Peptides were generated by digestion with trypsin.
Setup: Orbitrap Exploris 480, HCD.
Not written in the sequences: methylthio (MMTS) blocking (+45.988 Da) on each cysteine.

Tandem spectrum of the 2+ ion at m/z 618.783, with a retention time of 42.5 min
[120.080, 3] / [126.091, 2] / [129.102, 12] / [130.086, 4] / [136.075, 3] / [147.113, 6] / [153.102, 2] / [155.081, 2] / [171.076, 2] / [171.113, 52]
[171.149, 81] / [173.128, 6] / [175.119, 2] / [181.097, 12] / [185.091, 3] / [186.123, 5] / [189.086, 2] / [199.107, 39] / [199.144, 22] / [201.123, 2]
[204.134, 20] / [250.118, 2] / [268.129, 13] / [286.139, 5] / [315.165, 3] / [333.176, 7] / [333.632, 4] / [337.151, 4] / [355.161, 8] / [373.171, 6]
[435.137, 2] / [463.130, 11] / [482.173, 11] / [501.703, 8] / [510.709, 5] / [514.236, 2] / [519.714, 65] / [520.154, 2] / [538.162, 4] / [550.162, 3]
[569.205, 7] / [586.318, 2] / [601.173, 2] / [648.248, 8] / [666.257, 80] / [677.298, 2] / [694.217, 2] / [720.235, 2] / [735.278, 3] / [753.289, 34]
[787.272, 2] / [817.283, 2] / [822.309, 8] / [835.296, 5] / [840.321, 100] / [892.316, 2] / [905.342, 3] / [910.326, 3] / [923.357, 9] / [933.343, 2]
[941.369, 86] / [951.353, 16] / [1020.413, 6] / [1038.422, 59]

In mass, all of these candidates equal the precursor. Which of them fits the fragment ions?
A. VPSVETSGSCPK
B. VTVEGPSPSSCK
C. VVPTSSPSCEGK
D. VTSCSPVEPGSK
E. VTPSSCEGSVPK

The answer is VVPTSSPSCEGK, option C.

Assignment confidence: 99%
Peak labels: y1-H2O 129.102, y1-NH3 130.086, y1 147.113, int TS-H2O 171.076, int PT-CO 171.113, a2 171.149, int PT-H2O 181.097, int SP 185.091, y2-H2O 186.123, int TS 189.086, int PT 199.107, b2 199.144, y2 204.134, int PTS-H2O 268.129, int PTS 286.139, y3-H2O 315.165, y3 333.176, y6^2 333.632, int PTSS 373.171, int PSCE 463.130, y4 482.173, y10-H2O^2 510.709, y10^2 519.714, int PSCEG 520.154, y5 569.205, y6-H2O 648.248, y6 666.257, y7-H2O 735.278, y7 753.289, y8-H2O 822.309, y8 840.321, y9-H2O 923.357, y9 941.369, y10-H2O 1020.413, y10 1038.422